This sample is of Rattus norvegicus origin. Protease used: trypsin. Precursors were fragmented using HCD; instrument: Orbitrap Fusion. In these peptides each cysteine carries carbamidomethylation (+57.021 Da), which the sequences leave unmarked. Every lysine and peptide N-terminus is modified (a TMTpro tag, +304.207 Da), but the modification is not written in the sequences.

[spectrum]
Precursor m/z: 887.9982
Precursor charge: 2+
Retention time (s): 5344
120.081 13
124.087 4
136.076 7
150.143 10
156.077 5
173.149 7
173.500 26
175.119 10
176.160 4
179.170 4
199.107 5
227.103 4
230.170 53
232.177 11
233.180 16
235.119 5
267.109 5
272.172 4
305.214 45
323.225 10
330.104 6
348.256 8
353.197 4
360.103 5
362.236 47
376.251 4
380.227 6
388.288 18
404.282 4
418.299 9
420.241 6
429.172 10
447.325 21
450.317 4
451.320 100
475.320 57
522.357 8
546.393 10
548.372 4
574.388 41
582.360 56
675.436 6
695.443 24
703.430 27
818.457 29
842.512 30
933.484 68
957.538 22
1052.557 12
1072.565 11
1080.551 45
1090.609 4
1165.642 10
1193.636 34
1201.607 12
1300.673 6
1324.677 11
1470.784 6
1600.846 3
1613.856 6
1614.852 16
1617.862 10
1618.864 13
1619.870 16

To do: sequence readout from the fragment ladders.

Precursor at m/z 887.9982 and 2+, hence neutral mass 1773.982 Da.

From a start of water plus a proton (19.018), the y ions read from the C-terminal end:
y1 451.320: +432.302 = K(+304.21)
y2 582.360: +131.040 = M
y3 695.443: +113.083 = L/I
y4 842.512: +147.069 = F
y5 957.538: +115.026 = D
y6 1072.565: +115.027 = D
y7 1201.607: +129.042 = E
y8 1300.673: +99.066 = V
From the final y ion to the full peptide (MH+): 474.32 = perhaps A + V, or G + L/I, after taking off the terminal +304.21 (order unknown)

Reading from the N-terminal end, the b series starts at a proton (1.007):
b1 362.236: +361.229 = G with the terminal +304.21
b2 475.320: +113.084 = L/I
b3 574.388: +99.068 = V
b4 703.430: +129.042 = E
b5 818.457: +115.027 = D
b6 933.484: +115.027 = D
b7 1080.551: +147.067 = F
b8 1193.636: +113.085 = L/I
b9 1324.677: +131.041 = M
Spacing between the final b ion and MH+ minus water: 432.30 = K(+304.21)

The peptide GLVEDDFLMK is the match, with a theoretical mass of 1773.983 Da. These steps cannot tell L from I.

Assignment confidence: 0.99
Fragment matches:
ion	m/z
y1	451.320
b6	933.484
b2	475.320
y2	582.360
b1	362.236
intact tag	305.214
b7	1080.551
b3	574.388
b8	1193.636
y4	842.512
b5	818.457
b4	703.430
y3	695.443
y5	957.538
a2	447.325
imm F	120.081
y7	1201.607
a7	1052.557
b9	1324.677
y6	1072.565
a3	546.393
a8	1165.642
y8	1300.673
a4	675.436
int. EDD	360.103